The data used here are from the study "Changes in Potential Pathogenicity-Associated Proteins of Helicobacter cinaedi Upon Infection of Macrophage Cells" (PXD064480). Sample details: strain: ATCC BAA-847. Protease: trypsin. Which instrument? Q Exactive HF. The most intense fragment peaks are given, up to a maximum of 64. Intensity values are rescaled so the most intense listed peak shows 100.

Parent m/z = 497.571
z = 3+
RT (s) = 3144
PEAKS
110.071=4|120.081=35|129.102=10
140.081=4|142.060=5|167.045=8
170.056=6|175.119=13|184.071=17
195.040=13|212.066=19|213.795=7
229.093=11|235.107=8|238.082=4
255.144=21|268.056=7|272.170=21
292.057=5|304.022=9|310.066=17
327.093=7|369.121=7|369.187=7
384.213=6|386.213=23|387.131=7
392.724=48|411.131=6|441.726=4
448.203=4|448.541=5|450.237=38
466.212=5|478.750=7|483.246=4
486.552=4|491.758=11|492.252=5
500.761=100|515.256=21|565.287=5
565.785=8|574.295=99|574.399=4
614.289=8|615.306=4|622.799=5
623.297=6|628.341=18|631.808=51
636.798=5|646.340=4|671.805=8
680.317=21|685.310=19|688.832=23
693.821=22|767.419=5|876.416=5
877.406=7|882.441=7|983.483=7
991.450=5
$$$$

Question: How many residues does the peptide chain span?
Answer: It contains 12 residues.

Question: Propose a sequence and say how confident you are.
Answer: NNDFTDRIENPR (99%)

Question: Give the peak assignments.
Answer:
175.12,y1
272.17,y2
386.21,y3
515.26,y4
628.34,y5
392.72,y6^2
450.24,y7^2
500.76,y8^2
574.30,y9^2
631.81,y10^2
688.83,y11^2
229.09,b2
255.14,y2-NH3
369.19,y3-NH3
767.42,y6-NH3
384.21,y6-NH3^2
882.44,y7-NH3
441.73,y7-NH3^2
983.48,y8-NH3
491.76,y8-H2O^2
492.25,y8-NH3^2
565.29,y9-H2O^2
565.79,y9-NH3^2
622.80,y10-H2O^2
623.30,y10-NH3^2
680.32,y11-NH3^2
212.07,b2-NH3
327.09,b3-NH3
120.08,immonium F

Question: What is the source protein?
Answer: Methyl-accepting transducer domain-containing protein (HCBAA847_0065, A0AAI8MKF1), residues 363 to 374 (not unique: other genes encoding it, 1).

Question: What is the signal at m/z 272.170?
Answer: At m/z 272.170: y2, corresponding to the last 2 residues (PR), charge 1+.